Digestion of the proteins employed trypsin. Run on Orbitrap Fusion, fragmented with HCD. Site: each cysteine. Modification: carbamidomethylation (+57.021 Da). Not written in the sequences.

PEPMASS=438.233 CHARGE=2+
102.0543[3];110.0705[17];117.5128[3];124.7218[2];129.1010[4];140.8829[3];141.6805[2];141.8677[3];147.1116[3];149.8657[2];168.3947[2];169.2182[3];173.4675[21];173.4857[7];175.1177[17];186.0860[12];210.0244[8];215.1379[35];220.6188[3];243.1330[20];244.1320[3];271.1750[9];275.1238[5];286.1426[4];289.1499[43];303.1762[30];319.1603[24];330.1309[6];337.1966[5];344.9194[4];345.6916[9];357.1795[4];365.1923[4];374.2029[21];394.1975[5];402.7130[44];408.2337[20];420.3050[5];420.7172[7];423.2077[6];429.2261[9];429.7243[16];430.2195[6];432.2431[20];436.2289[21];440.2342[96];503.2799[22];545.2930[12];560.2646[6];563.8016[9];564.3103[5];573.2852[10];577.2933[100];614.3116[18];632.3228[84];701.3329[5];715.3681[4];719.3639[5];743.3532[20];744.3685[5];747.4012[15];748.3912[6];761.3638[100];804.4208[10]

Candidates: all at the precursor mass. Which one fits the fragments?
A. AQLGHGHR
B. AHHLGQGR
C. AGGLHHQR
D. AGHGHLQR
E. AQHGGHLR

Option C.

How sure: very strong
Peaks accounted for: 577.2933 is y4 | 440.2342 is y3 | 402.7130 is y7(2+) | 289.1499 is y4(2+) | 303.1762 is y2 | 374.2029 is y6(2+) | 436.2289 is b5 | 408.2337 is a5 | 110.0705 is immonium H | 175.1177 is y1 | 747.4012 is y6 | 545.2930 is a6 | 186.0860 is b3 | 573.2852 is b6 | 804.4208 is y7 | 345.6916 is y5(2+) | 429.2261 is precursor-H2O(2+) | 560.2646 is y4-NH3 | 423.2077 is y3-NH3 | 275.1238 is internal-HH | 394.1975 is y7-NH3(2+) | 365.1923 is internal-GGLH